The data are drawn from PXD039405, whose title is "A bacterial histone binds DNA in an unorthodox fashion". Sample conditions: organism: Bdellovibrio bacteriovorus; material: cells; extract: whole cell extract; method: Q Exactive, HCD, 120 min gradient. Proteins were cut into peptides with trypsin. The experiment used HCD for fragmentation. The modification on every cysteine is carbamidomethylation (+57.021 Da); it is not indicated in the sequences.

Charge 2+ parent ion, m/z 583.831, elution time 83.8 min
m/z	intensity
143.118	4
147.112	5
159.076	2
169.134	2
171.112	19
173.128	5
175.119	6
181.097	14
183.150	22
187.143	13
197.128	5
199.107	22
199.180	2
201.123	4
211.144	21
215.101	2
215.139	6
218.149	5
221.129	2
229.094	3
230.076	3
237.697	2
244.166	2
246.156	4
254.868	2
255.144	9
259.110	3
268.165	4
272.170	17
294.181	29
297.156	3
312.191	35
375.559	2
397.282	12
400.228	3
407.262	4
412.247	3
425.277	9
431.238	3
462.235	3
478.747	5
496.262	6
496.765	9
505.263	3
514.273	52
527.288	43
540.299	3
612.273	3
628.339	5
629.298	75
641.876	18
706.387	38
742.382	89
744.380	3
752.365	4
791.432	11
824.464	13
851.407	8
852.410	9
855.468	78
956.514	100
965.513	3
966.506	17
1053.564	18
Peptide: LPTLIDNQPR
Match confidence: 99%
Molecular formula: C51H87N15O16 | Monoisotopic mass: 1165.6455 Da | From protein: histidine kinase (phoR, Q6MP47) | Location: 207-216 | Neutral mass: 1165.647 Da | Residues the ladder does not order: none
Fragment matches: 171.112 (internal-PT-CO); 175.119 (y1); 181.097 (internal-PT-H2O); 183.150 (a2); 187.143 (internal-TL-CO); 197.128 (internal-TL-H2O); 199.107 (internal-PT); 211.144 (b2); 215.139 (internal-TL); 230.076 (internal-DN); 255.144 (y2-NH3); 272.170 (y2); 294.181 (b3-H2O); 312.191 (b3); 397.282 (a4); 400.228 (y3); 407.262 (b4-H2O); 425.277 (b4); 496.262 (y4-H2O); 514.273 (y4); 527.288 (y9 2+); 540.299 (internal-PTLID); 612.273 (y5-NH3); 629.298 (y5); 742.382 (y6); 855.468 (y7); 956.514 (y8); 1053.564 (y9)